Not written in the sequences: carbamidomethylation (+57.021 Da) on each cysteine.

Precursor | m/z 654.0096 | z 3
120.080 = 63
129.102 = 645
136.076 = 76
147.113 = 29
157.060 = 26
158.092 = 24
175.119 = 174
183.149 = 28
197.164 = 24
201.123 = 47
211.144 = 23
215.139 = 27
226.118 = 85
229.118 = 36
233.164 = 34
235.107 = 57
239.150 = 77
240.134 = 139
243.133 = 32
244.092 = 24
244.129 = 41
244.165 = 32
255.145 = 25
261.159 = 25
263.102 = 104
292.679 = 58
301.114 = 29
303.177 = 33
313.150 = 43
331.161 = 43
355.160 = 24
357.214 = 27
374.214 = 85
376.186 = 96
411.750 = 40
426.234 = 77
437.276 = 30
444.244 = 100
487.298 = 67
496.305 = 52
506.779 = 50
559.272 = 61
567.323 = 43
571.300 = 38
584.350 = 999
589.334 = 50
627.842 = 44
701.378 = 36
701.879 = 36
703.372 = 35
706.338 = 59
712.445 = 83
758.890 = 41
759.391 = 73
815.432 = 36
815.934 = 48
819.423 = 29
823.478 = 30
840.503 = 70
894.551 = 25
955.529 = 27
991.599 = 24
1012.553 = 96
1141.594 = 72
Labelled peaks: 120.080 (imm(F)), 158.092 (y1-17), 175.119 (y1), 183.149 (PL-28 internal), 201.123 (LD-28 internal), 211.144 (PL internal), 215.139 (LE-28 internal), 229.118 (LD internal), 233.164 (FL-28 internal), 235.107 (DF-28 internal), 243.133 (LE internal), 244.092 (DQ internal), 244.129 (DK internal), 261.159 (FL internal), 263.102 (DF internal), 292.679 (y5^2), 301.114 (GDQ internal), 303.177 (y2), 313.150 (b3-18), 331.161 (b3), 357.214 (DKL internal), 374.214 (y3), 376.186 (LDF internal), 426.234 (b4-18), 444.244 (b4), 487.298 (y4), 506.779 (y9^2), 559.272 (b5), 567.323 (y5-17), 571.300 (y10^2), 584.350 (y5), 627.842 (y11^2), 701.378 (y12^2), 701.879 (y12^2+i), 706.338 (b6), 712.445 (y6), 758.890 (y13^2), 759.391 (y13^2+i), 815.432 (y14^2), 815.934 (y14^2+i), 819.423 (b7), 823.478 (y7-17), 840.503 (y7), 955.529 (y8), 1012.553 (y9), 1141.594 (y10)
First choice: SDKLDFLEGDQKPLAQR, 0.99
Mods: none
Molecular formula: C85H138N24O29
Mass error: +0.4 ppm
Backbone bonds with an ion: 14 of 16
Source protein: Probable rRNA-processing protein EBP2 (EBNA1BP2, Q99848)
Position in protein: 207-223
Neutral mass: 1959.007 Da
Stretches of unproven order: S1-K3

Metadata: The sample was obtained from Homo sapiens. Sample conditions: clinical group: histologically normal; time: fetal; material: liver; extract: basic reversed-phase peptide fractionation; method: basic reversed-phase fractionation, LTQ Orbitrap Elite; fraction: 21. The peptide ions were fragmented by HCD.